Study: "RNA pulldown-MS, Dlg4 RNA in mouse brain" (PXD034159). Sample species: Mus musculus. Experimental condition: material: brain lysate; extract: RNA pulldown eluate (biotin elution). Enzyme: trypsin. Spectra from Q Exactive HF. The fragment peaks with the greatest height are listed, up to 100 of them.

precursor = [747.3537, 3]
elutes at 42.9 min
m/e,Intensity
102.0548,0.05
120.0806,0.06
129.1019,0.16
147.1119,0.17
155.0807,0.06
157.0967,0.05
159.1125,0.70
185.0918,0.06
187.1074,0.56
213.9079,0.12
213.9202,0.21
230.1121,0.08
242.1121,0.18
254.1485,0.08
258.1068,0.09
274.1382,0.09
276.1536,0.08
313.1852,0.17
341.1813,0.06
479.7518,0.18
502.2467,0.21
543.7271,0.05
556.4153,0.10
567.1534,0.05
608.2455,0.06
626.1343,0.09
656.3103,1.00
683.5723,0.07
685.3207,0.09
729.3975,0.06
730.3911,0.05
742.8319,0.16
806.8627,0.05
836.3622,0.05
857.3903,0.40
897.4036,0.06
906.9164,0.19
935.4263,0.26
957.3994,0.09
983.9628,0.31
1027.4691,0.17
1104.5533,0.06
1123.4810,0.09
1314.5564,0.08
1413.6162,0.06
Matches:
#1 SVSPGVTQAVVEEHC(cam)ASPEEK - 99%
Explained intensity: 79%
Protein match: Microtubule-associated protein 1B (Map1b, P14873)
Taxon: Mus musculus
Ion assignments: {"y1": 147.1119, "y2": 276.1536, "y4": 502.2467, "y8": 957.3994, "y9^2": 543.7271, "y10^2": 608.2455, "y11": 1314.5564, "y12": 1413.6162, "y13^2": 742.8319, "y14^2": 806.8627, "y15^2": 857.3903, "y16^2": 906.9164, "y17^2": 935.4263, "y18^2": 983.9628, "y18^3": 656.3103, "y19^2": 1027.4691, "y19^3": 685.3207, "b2": 187.1074, "b3": 274.1382, "y1-18": 129.1019, "a2": 159.1125, "internal PG": 155.0807, "internal GV": 157.0967, "internal SP": 185.0918, "internal TQ": 230.1121, "internal SPG": 242.1121, "internal PGV": 254.1485, "internal VSPG": 341.1813, "imm(E)": 102.0548}